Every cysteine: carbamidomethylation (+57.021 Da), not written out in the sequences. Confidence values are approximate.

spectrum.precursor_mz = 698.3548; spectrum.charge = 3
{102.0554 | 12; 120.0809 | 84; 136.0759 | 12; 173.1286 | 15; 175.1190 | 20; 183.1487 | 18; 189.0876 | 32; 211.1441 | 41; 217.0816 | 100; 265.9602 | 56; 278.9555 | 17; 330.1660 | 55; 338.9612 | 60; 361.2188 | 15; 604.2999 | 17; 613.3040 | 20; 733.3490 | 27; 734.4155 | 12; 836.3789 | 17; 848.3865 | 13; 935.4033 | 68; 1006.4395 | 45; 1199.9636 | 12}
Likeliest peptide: SEIVPLFTSLASDEQDSVR - firm
Chemical formula: C90H145N23O34; Calculated mass: 2092.0324 Da; Explained intensity: 70%; Backbone bonds with an ion: 8 of 18; Species: Homo sapiens; Measured neutral mass: 2092.043 Da
Assignments: 175.1190 is y_1 +R, 361.2188 is y_3 +SV, 604.2999 is y_5 +QD, 733.3490 is y_6 +E, 935.4033 is y_8 +SD, 1006.4395 is y_9 +A, 217.0816 is b_2 +SE, 330.1660 is b_3 +I, 189.0876 is a_2, 183.1487 is int. PL-CO, 211.1441 is int. PL, 102.0554 is E immonium, 120.0809 is F immonium

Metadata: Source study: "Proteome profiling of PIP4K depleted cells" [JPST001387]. Source species: Homo sapiens. Sample conditions: strain: U2OS; material: cells. Digestion: trypsin. Spectra were acquired on Q Exactive.